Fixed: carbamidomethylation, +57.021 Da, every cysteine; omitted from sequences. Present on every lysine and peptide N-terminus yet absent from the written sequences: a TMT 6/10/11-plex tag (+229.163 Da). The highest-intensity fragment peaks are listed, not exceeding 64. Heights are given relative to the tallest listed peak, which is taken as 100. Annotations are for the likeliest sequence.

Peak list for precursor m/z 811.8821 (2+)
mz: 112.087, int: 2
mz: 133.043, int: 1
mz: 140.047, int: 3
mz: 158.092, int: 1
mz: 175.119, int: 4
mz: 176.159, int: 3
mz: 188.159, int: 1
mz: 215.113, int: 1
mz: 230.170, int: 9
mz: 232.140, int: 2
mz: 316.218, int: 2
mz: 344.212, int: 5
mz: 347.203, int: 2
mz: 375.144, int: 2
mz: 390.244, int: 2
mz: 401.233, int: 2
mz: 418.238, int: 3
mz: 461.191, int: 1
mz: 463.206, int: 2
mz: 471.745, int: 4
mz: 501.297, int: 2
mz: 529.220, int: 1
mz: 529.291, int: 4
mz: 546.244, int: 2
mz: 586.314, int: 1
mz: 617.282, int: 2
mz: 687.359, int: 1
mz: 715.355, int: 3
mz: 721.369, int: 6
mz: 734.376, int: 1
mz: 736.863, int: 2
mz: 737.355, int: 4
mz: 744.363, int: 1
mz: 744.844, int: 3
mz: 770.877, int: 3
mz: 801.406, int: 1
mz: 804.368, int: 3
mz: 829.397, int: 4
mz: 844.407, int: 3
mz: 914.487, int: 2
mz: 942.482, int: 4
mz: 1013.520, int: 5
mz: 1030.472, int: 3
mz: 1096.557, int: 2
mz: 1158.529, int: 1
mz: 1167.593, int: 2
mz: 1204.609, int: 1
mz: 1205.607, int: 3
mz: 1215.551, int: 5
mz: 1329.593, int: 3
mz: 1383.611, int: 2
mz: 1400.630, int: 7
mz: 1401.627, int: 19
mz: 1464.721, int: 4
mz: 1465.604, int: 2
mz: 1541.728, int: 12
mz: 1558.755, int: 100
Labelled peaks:
y1: 175.12
y2: 232.14
y4: 463.21
b1: 344.21
b2: 401.23
b3: 529.29
b4: 586.31
b5: 715.36
b6: 829.40
b7: 942.48
b8: 1013.52
y1-NH3: 158.09
y2-NH3: 215.11
y3-NH3: 375.14
y5-CH4SO: 546.24
y6-CH4SO: 617.28
y8-CH4SO: 844.41
y10-CH4SO: 1030.47
y11-CH4SO: 1158.53
y12-CH4SO: 1215.55
b9-CH4SO: 1096.56
b10-CH4SO: 1167.59
a1: 316.22
a3: 501.30
a5: 687.36
a6: 801.41
a7: 914.49
imm. R-NH3: 112.09
imm. C(cam): 133.04
tag ion: 230.17
Sequence: NGQGENLAM(+15.99)ACGR (prob. 0.99)
Modified residues: oxidation on M9
Formula: C60[13C]4H108N21[15N]O23S2
Calculated monoisotopic mass: 1621.7504 Da
Explained intensity: 29%
Backbone bonds with an ion: 11 of 12
Protein match: ShKT domain-containing protein (NEMVEDRAFT_v1g239871, A7RPY1)
Protein's organism: Nematostella vectensis
Observed mass: 1621.750 Da

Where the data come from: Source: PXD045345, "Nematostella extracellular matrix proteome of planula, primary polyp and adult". Species of origin: Nematostella vectensis. Recorded for this sample: material: decellularized mesoglea (extracellular matrix). Proteins were digested with trypsin. The instrument used was Q Exactive.